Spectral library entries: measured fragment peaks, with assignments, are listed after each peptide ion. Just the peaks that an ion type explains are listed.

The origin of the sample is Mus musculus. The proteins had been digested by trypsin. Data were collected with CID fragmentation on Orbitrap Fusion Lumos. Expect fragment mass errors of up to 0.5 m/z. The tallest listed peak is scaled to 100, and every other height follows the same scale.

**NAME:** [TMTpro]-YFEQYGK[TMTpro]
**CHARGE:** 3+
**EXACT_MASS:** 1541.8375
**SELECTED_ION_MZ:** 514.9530
336.1 Th, 32 (y3²⁺);
372.5 Th, 15 (b3²⁺);
400.2 Th, 9 (y4²⁺);
436.7 Th, 24 (b4²⁺);
451.2 Th, 23 (y1);
452.2 Th, 5 (y1 13C);
468.2 Th, 6 (b1);
508.4 Th, 100 (y2);
546.6 Th, 33 (b6²⁺);
615.2 Th, 7 (b2);
671.3 Th, 17 (y3);
672.3 Th, 2 (y3 13C);
744.3 Th, 7 (b3);
745.3 Th, 2 (b3 13C);
872.4 Th, 38 (b4);
873.5 Th, 9 (b4 13C)
Probability correct: 99%

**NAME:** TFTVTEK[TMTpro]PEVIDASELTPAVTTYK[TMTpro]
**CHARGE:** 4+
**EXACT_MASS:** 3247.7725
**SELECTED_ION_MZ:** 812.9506
451.2 Th, 88 (y1);
452.2 Th, 24 (y1 13C);
542.4 Th, 20 (y7²⁺);
556.4 Th, 37 (b7²⁺);
614.3 Th, 100 (y2);
615.3 Th, 34 (y2 13C);
715.4 Th, 30 (y3);
716.3 Th, 8 (y3 13C);
719.3 Th, 26 (b10²⁺);
1033.3 Th, 19 (b16²⁺);
1083.8 Th, 59 (b17²⁺ or y7);
1111.6 Th, 9 (b7)
Probability correct: 99%

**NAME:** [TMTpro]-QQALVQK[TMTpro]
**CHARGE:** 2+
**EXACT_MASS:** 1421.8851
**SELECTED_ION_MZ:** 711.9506
405.3 Th, 4 (a1);
433.1 Th, 21 (b1);
451.2 Th, 40 (y1);
452.2 Th, 4 (y1 13C);
561.2 Th, 19 (b2);
579.3 Th, 41 (y2);
580.4 Th, 9 (y2 13C);
632.4 Th, 22 (b3);
633.5 Th, 3 (b3 13C);
660.5 Th, 4 (y3-H2O);
678.4 Th, 38 (y3);
703.1 Th, 100 (precursor-H2O²⁺);
745.4 Th, 39 (b4);
791.5 Th, 29 (y4);
816.5 Th, 3 (a5);
844.5 Th, 47 (b5);
862.4 Th, 22 (y5);
863.3 Th, 3 (y5 13C);
972.5 Th, 35 (b6);
990.6 Th, 33 (y6);
991.5 Th, 3 (y6 13C)
Probability correct: 99%

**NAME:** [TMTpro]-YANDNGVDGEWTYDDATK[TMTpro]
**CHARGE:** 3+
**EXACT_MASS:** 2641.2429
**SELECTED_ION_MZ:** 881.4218
451.2 Th, 85 (y1);
452.2 Th, 13 (y1 13C);
468.2 Th, 13 (b1);
519.8 Th, 12 (b7²⁺);
539.3 Th, 9 (b2);
552.4 Th, 100 (y2);
553.4 Th, 17 (y2 13C);
559.4 Th, 6 (y7²⁺);
605.4 Th, 7 (y3-H2O);
623.3 Th, 21 (y3);
624.3 Th, 5 (y3 13C);
670.5 Th, 31 (b10²⁺);
720.5 Th, 6 (y4-H2O);
738.5 Th, 26 (y4);
745.7 Th, 10 (y10²⁺);
754.3 Th, 5 (b11-H2O²⁺);
763.6 Th, 38 (b11²⁺);
768.3 Th, 7 (b4);
803.1 Th, 14 (y11²⁺);
805.1 Th, 34 (b12-H2O²⁺);
814.1 Th, 55 (b12²⁺);
835.4 Th, 18 (y5-H2O);
852.5 Th, 5 (y12²⁺);
853.4 Th, 55 (y5);
886.4 Th, 12 (b13-H2O²⁺);
939.5 Th, 9 (b6);
943.9 Th, 6 (b14-H2O²⁺);
998.5 Th, 11 (y6-H2O);
1001.6 Th, 11 (b15-H2O²⁺);
1010.7 Th, 27 (b15²⁺);
1016.5 Th, 27 (y6);
1017.6 Th, 13 (y6 13C);
1036.9 Th, 9 (b16-H2O²⁺);
1038.5 Th, 42 (b7);
1039.6 Th, 21 (b7 13C);
1046.4 Th, 64 (b16²⁺);
1096.3 Th, 31 (b17²⁺);
1099.5 Th, 6 (y7-H2O);
1117.5 Th, 17 (y7);
1118.4 Th, 11 (y7 13C);
1153.5 Th, 19 (b8);
1154.6 Th, 8 (b8 13C);
1303.6 Th, 9 (y8);
1304.7 Th, 4 (y8 13C);
1339.6 Th, 59 (b10);
1340.6 Th, 44 (b10 13C);
1525.8 Th, 23 (b11);
1526.8 Th, 22 (b11 13C);
1626.8 Th, 7 (b12);
1627.8 Th, 7 (b12 13C)
Probability correct: 99%